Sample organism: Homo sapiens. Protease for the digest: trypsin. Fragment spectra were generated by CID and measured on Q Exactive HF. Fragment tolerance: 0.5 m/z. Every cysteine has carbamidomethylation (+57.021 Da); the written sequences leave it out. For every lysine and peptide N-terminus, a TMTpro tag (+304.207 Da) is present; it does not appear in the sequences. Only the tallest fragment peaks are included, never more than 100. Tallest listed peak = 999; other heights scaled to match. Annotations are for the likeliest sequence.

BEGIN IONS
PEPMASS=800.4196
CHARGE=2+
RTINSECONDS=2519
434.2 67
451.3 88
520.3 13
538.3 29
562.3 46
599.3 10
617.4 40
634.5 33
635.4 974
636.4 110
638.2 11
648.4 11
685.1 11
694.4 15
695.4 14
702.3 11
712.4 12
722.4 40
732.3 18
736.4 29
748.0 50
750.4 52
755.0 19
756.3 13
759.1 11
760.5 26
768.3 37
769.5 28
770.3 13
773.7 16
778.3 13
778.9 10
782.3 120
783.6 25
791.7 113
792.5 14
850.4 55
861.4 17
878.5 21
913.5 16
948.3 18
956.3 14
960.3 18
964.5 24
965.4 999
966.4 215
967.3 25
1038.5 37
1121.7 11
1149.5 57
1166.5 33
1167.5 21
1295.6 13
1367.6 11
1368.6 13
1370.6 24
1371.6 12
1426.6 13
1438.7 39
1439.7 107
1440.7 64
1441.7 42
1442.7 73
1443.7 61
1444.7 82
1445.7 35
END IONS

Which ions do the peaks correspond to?
434.2 -> b1, 451.3 -> y1, 538.3 -> y2, 562.3 -> b2, 617.4 -> y3-H2O, 635.4 -> y3, 636.4 -> y3 M+1, 722.4 -> b3, 750.4 -> y4, 791.7 -> precursor-H2O(2+), 850.4 -> b4, 878.5 -> y5, 965.4 -> b5, 966.4 -> b5 M+1, 1038.5 -> y6, 1166.5 -> y7, 1167.5 -> y7 M+1

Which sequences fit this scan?
EQCQDPSK
Conf.: 99%